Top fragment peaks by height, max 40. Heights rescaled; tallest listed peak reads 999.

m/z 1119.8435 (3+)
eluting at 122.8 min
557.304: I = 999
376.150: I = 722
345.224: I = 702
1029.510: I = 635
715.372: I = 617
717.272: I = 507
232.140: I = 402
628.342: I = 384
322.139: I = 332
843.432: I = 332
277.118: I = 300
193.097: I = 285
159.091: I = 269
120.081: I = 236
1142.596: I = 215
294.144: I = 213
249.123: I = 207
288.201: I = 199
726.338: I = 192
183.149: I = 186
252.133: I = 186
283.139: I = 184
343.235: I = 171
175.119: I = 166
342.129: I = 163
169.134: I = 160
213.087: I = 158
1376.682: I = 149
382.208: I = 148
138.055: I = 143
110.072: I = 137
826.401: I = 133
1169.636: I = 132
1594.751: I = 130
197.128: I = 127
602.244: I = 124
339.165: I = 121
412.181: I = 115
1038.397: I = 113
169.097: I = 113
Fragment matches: y(1) +R 175.119 | y(2) +G 232.140 | y(3) +I 345.224 | y(5) +PD 557.304 | y(6) +A 628.342 | y(7) +S 715.372 | y(8) +Q 843.432 | y(9) +W 1029.510 | y(10) +I 1142.596 | y(12) +SF 1376.682 | b(2) +(cam)-YT 322.139 | b(8) 1038.397 | y(8)-NH3 826.401 | a(1) 193.097 | a(2) 294.144 | internal AP 169.097 | internal DP 213.087 | internal PGQ 283.139 | internal DPE 342.129 | internal PYD 376.150 | internal PGQE 412.181 | internal PYDPE 602.244 | internal PYDPED 717.272 | imm(F) 120.081 | imm(W) 159.091
Top candidate: (cam)-YTPYDPEDPGQETNVSMSFIWQSAPDIGR
Chance of being right: 0.35
Alternative assignments: n/a
Measured neutral mass: 3356.509 Da

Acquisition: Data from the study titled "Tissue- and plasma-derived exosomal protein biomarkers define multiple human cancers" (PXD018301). Organisms in this study: Homo sapiens and Mus musculus. Sample details: strain: Pan02 (pancreatic cancer cell line); material: exosomes from cell culture supernatant; extract: sequential ultracentrifugation, tryptic digest. The sample was digested using trypsin. Peptide fragmentation: HCD.